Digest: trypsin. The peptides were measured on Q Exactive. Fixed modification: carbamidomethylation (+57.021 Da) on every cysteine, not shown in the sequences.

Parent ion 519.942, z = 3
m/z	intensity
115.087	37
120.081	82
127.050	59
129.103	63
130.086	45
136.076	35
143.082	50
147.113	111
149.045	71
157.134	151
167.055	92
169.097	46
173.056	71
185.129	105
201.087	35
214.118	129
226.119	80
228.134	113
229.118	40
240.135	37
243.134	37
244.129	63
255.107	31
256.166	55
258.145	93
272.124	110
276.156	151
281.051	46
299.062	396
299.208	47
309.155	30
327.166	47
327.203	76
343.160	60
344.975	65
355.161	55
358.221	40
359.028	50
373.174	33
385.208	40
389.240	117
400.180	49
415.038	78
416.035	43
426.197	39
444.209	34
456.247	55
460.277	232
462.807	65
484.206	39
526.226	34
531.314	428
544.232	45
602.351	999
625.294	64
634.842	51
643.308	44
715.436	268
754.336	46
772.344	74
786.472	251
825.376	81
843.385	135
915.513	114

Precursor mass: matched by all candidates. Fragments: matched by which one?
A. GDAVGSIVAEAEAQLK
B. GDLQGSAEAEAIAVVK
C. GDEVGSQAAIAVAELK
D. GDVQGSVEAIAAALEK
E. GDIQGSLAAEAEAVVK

D

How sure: 99%
Fragment ions:
147.11,y1
276.16,y2
389.24,y3
460.28,y4
531.31,y5
602.35,y6
715.44,y7
358.22,y7^2
786.47,y8
915.51,y9
173.06,b2
272.12,b3
400.18,b4
544.23,b6
643.31,b7
772.34,b8
843.39,b9
129.10,y1-H2O
130.09,y1-NH3
258.15,y2-H2O
634.84,y13-H2O^2
526.23,b6-H2O
625.29,b7-H2O
754.34,b8-H2O
825.38,b9-H2O
244.13,a3
115.09,int(AA-CO)
143.08,int(AA)
157.13,int(AI-CO)
185.13,int(AI)
201.09,int(EA)
214.12,int(AAA)
228.13,int(VQ)
229.12,int(VE)
243.13,int(LE)
256.17,int(AIA)
327.20,int(AIAA)
343.16,int(DVQ)
373.17,int(GSVE)
385.21,int(EAIA)